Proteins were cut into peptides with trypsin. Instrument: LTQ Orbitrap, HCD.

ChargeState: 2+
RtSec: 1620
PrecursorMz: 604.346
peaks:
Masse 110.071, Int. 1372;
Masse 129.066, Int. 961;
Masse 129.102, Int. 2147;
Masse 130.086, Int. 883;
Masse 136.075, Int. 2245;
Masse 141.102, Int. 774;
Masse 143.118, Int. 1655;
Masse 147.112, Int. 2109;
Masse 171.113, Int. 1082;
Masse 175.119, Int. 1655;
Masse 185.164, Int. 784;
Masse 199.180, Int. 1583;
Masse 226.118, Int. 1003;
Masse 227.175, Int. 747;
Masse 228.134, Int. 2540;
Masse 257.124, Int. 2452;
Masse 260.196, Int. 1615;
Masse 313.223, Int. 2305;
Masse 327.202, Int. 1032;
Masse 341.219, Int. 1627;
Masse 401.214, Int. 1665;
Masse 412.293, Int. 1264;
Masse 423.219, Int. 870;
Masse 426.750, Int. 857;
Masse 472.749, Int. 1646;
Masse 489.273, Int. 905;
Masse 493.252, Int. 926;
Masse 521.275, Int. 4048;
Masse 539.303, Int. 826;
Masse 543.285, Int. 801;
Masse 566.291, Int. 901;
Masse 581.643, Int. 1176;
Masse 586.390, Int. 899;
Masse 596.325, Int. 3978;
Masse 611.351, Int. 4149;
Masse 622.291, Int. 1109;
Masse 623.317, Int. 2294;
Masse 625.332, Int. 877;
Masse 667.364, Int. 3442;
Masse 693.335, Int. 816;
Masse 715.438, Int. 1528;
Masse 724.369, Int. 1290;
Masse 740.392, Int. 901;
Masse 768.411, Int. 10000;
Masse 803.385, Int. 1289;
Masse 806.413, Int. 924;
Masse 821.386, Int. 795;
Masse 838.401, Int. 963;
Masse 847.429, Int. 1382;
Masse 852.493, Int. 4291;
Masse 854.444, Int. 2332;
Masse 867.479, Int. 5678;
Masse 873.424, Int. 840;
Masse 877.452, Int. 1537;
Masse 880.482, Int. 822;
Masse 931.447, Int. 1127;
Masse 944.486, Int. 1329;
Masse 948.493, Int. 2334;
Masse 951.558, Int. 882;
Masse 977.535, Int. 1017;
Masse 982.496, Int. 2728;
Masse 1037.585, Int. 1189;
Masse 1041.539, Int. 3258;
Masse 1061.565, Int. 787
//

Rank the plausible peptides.
GIGLVTAGGGHIR [99%]

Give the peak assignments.
imm. H 110.071; a_2 143.118; b_2 171.113; y_1 175.119; b_3 228.134; a_4 313.223; b_4 341.219; y_5 539.303; y_6 596.325; y_7 667.364; y_8 768.411; y_9 867.479; y_11 1037.585